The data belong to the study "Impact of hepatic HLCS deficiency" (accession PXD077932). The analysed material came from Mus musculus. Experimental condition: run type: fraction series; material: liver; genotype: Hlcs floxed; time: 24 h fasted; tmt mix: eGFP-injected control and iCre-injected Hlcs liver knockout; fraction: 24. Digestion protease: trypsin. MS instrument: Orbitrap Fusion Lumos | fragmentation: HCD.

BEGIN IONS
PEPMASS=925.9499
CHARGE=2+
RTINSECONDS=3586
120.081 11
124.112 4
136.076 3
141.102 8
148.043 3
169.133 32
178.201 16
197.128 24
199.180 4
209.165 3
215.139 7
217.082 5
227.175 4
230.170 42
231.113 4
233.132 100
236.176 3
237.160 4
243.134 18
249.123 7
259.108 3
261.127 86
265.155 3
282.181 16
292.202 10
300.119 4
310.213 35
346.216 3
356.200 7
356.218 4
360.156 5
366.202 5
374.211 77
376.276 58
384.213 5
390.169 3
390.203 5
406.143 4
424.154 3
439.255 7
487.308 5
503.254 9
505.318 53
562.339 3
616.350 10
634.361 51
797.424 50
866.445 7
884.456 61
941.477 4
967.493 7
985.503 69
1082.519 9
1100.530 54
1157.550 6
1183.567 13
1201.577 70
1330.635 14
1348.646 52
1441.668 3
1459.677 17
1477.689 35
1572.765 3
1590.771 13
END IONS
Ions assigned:
  120.08 imm(F)
  136.08 imm(Y)
  197.13 b2-CH4SO+
  199.18 LL-CO internal
  215.14 LE-CO internal
  217.08 TD internal
  227.18 LL internal
  230.17 intact tag
  231.11 FT-H2O internal
  233.13 a2+
  243.13 LE internal
  249.12 FT internal
  261.13 b2+
  310.21 b3-CH4SO+
  346.22 a3+
  356.20 b3-H2O+
  356.22 LLE internal
  374.21 b3+
  376.28 y1+
  390.20 LEF internal
  439.26 b4-CH4SO+
  487.31 y2-H2O+
  503.25 b4+
  505.32 y2+
  616.35 y3-H2O+
  634.36 y3+
  797.42 y4+
  866.45 y5-H2O+
  884.46 y5+
  967.49 y6-H2O+
  985.50 y6+
  1082.52 y7-H2O+
  1100.53 y7+
  1183.57 y8-H2O+
  1201.58 y8+
  1330.64 y9-H2O+
  1348.65 y9+
  1459.68 y10-H2O+
  1477.69 y10+
  1572.77 y11-H2O+
  1590.77 y11+
Peptide: M[Oxidation]LLEFTDTSYEEK[TMT6plex] (prob. 99%)
Molecular formula: C79[13C]4H128N15[15N]O29S; Precursor mass error: -0.3 ppm; Explained intensity: 88%; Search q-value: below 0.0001; Protein match: Glutathione S-transferase Mu 5 (Gstm5, P48774)